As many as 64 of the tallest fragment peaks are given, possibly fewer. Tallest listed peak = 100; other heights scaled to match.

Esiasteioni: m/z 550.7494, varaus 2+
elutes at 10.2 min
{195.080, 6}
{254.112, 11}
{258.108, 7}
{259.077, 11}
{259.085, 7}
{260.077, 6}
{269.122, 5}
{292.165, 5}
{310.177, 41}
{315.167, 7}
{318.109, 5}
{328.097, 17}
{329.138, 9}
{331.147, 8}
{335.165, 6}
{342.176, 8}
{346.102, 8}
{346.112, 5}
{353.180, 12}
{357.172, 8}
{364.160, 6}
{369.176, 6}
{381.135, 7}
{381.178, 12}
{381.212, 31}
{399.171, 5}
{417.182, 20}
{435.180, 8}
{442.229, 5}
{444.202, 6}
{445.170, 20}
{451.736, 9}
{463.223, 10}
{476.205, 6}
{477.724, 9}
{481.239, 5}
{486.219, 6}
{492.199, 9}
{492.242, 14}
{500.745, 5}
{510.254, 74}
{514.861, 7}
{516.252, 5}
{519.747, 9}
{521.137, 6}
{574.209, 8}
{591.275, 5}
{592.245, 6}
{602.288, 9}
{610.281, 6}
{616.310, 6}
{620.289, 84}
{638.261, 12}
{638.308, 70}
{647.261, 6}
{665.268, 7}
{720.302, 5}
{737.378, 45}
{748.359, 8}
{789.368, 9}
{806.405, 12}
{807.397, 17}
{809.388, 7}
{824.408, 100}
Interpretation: EM(ox)SVQEAYK
Posterior probability: 0.99
Theoretical neutral mass: 1099.4856 Da
Error: -1.2 ppm
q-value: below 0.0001
Protein match: Desmoplakin (DSP, E1BKT9)
Position in protein: 2486-2494
Neutral mass: 1099.484 Da
Stretches of unproven order: Y8-K9
Fragment annotation: 258.11 int(QE) | 259.08 b2-18 | 292.17 y2-18 | 310.18 y2 | 315.17 int(SVQ) | 346.10 b3-18 | 357.17 int(VQE) | 381.21 y3 | 444.20 int(SVQE) | 445.17 b4-18 | 486.22 y8(2+) | 492.24 y4-18 | 510.25 y4 | 574.21 b5-17 | 620.29 y5-18 | 638.31 y5 | 737.38 y6 | 806.41 y7-18 | 807.40 y7-17 | 824.41 y7

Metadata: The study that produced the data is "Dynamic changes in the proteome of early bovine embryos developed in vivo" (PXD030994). The sample derives from Bos taurus. Sample details: strain: Holstein (donor dams); material: pooled embryos; setting: developed in vivo; time: 8-12 cell stage. The digest was prepared with trypsin. Acquisition instrument: timsTOF Pro.